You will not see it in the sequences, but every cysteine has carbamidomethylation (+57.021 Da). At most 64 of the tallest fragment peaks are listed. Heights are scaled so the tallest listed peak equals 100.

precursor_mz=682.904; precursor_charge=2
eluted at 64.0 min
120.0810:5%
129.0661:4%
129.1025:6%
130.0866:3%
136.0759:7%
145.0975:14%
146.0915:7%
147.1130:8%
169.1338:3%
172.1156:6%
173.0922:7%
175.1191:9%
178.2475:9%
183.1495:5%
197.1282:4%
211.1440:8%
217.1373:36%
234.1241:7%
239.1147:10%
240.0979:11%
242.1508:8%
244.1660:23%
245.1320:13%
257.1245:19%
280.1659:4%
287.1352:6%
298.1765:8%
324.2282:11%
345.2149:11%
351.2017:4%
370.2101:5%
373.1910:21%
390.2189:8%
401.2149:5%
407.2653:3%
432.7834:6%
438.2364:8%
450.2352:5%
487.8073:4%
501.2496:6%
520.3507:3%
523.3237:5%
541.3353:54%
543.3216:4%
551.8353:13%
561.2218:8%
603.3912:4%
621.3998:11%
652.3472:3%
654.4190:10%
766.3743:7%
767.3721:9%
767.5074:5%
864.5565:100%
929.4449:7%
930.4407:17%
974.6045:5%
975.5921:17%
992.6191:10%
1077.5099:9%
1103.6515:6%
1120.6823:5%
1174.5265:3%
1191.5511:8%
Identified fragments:
129.1025,y1-H2O
130.0866,y1-NH3
147.1130,y1
169.1338,int. PV-CO
183.1495,int. PL-CO
197.1282,int. PV
211.1440,int. PL
217.1373,a2
242.1508,int. LQ
244.1660,y2
245.1320,b2
257.1245,int. QQ
280.1659,int. PVT-H2O
298.1765,int. PVT
324.2282,int. PLL
345.2149,y3
370.2101,int. LQQ
373.1910,b3
432.7834,y8++
487.8073,y9-H2O++
501.2496,b4
520.3507,int. PLLPV
523.3237,y5-H2O
541.3353,y5
551.8353,y10-H2O++
621.3998,int. PLLPVT
654.4190,y6
767.5074,y7
864.5565,y8
974.6045,y9-H2O
975.5921,y9-NH3
992.6191,y9
1103.6515,y10-NH3
1120.6823,y10
Best match: MLQQPLLPVTPK 99%
Modifications: none
Molecular formula: C63H109N15O16S
Intensity explained: 68%
Measured neutral mass: 1363.793 Da
Specificity: one end was not made by the enzyme
Stretches of unproven order: M1-L2, P8-V9

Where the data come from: The sample under study is from Moorella thermoacetica ATCC 39073. Sample conditions: strain: ATCC 39073. The protease here was trypsin. Fragment spectra were generated by HCD and measured on Orbitrap Fusion Lumos.